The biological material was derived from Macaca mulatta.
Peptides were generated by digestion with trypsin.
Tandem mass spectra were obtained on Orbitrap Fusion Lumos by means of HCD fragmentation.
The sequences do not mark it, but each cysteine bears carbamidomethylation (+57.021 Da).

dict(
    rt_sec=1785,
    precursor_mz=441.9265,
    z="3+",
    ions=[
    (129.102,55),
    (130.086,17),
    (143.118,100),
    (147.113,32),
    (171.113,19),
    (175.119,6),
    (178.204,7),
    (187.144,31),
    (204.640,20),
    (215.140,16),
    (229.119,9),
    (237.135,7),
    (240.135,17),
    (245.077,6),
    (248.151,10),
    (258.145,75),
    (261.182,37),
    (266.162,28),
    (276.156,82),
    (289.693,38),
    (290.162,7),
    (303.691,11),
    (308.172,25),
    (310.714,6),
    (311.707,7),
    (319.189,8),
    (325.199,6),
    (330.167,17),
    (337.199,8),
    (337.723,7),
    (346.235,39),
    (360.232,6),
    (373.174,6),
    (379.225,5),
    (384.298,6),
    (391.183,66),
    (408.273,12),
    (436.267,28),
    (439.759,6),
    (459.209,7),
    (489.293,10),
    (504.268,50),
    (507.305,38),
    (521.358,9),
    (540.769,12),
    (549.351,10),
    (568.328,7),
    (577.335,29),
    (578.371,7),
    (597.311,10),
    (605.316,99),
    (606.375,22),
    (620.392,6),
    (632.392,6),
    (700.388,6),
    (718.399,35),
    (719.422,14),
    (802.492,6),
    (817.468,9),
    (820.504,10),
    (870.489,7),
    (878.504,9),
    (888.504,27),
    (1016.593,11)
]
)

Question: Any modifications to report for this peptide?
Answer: None to report.

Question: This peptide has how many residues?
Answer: The peptide is 12 residues long.

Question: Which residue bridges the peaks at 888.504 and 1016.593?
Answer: The peaks are 128.089 apart, matching lysine (K) with residue mass 128.095.

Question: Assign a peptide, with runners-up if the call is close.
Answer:
  AVHKAVLTIDEK (confidence 99%)

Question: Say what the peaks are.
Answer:
mz,ion
143.118,a2
605.316,y5
276.156,y2
258.145,y2-18
391.183,y3
129.102,y1-18
504.268,y4
507.305,b5
718.399,y6
147.113,y1
187.144,internal LT-28
577.335,y10^2+
436.267,b4
266.162,internal HK
888.504,y8
308.172,b3
606.375,b6
171.113,b2
130.086,y1-17
330.167,internal TID
215.140,internal LT
408.273,a4
303.691,b6^2+
1016.593,y9
820.504,b8
489.293,b5-18
229.119,internal ID
817.468,y7
337.199,internal HKA
870.489,y8-18
290.162,b3-18
459.209,internal TIDE
237.135,internal VH
568.328,y10-18^2+
700.388,y6-18
360.232,b7^2+
373.174,y3-18
245.077,internal DE
802.492,b8-18

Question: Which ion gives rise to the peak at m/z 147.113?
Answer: You are looking at y1 at m/z 147.113, which corresponds to the last residue (K), charge 1+.

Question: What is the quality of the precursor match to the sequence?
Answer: Since the calculated m/z is 441.9259, the error works out to +1.4 ppm.